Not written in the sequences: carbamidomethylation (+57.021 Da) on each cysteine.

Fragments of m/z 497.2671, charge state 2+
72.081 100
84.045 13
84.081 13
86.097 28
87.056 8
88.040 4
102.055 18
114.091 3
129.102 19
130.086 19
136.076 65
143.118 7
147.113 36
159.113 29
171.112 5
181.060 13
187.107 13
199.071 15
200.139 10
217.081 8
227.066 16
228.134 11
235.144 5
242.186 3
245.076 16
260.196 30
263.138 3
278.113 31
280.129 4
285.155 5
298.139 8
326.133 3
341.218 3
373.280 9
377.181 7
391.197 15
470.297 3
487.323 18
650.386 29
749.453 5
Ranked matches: {"EDVYNILK": "99%"}
PTMs: none; Formula: C45H72N10O15; Theoretical neutral mass: 992.5179 Da; Backbone bonds with an ion: 6 of 7; Organism: Acetivibrio thermocellus; Residues the ladder does not order: E1-D2
Assigned peaks:
72.081 100 immonium V
84.045 13 immonium E-H2O
84.081 13 immonium K-NH3
86.097 28 immonium L/I
87.056 8 immonium N
88.040 4 immonium D
102.055 18 a1
114.091 3 unassigned
129.102 19 y1-H2O
130.086 19 y1-NH3
136.076 65 immonium Y
143.118 7 unassigned
147.113 36 y1
159.113 29 unassigned
171.112 5 unassigned
181.060 13 unassigned
187.107 13 unassigned
199.071 15 unassigned
200.139 10 int(NI-CO)
217.081 8 a2
227.066 16 b2-H2O
228.134 11 int(NI)
235.144 5 int(VY-CO)
242.186 3 y2-H2O
245.076 16 b2
260.196 30 y2
263.138 3 int(VY)
278.113 31 int(YN)
280.129 4 unassigned
285.155 5 unassigned
298.139 8 unassigned
326.133 3 b3-H2O
341.218 3 int(NIL)
373.280 9 y3
377.181 7 int(VYN)
391.197 15 int(YNI)
470.297 3 y4-NH3
487.323 18 y4
650.386 29 y5
749.453 5 y6

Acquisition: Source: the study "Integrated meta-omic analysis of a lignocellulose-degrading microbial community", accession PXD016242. Sample conditions: organism: SEM1b microbial consortium (Ruminiclostridium thermocellum, Coprothermobacter proteolyticus, Methanothermobacter thermautotrophicus and others); material: cells from culture; medium: spruce cellulose medium; time: 18 h. The proteins underwent trypsin digestion. Fragmentation was carried out by HCD, with Q Exactive as the instrument.